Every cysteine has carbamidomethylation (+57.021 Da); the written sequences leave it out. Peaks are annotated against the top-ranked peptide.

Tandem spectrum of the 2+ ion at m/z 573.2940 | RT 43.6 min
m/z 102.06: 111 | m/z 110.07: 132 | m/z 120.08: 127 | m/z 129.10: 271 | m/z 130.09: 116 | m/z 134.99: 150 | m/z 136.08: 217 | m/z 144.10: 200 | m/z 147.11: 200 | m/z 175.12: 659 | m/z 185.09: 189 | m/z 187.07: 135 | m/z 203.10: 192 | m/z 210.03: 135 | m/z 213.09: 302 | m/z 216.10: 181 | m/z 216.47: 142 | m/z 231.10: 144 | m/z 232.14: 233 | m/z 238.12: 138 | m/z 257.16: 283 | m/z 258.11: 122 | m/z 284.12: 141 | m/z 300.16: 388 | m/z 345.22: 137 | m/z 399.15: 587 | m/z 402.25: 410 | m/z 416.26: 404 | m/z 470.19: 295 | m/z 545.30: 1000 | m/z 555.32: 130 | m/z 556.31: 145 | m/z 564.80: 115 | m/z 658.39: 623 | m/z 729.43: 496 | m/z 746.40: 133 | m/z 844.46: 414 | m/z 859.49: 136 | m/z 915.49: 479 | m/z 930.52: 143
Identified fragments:
175.12,y1 +R
232.14,y2 +G
345.22,y3 +L
416.26,y4 +A
545.30,y5 +E
658.39,y6 +I
729.43,y7 +A
844.46,y8 +D
915.49,y9 +A
231.10,b2 +ET
213.09,b2-H2O
284.12,b3-H2O
399.15,b4-H2O
470.19,b5-H2O
102.06,a1
203.10,a2
187.07,AD internal
258.11,ADA internal
300.16,DAI internal
Suggested sequence: ETADAIEALGR (confidence 0.99)
Modifications: none
Formula: C47H80N14O19
Error: +0.9 ppm
Protein: 3-oxoacyl-[acyl-carrier-protein] reductase (fabG, A0ABT6THG8)
Location: 48-58
Precursor neutral mass: 1144.573 Da
Stretches of unproven order: E1-T2

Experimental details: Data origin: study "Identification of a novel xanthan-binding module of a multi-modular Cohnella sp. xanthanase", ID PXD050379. Sample from Cohnella sp. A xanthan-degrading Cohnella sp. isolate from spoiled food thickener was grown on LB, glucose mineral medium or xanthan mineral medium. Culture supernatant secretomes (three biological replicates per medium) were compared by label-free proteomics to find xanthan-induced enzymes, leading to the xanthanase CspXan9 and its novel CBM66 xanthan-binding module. Experimental condition: strain: 56 VKM B-36720; genome: JAZDQE000000000; material: culture supernatant (secretome); extract: in-gel tryptic digest. The proteins were cleaved with trypsin. Fragmentation was carried out by HCD, with Q Exactive HF as the instrument.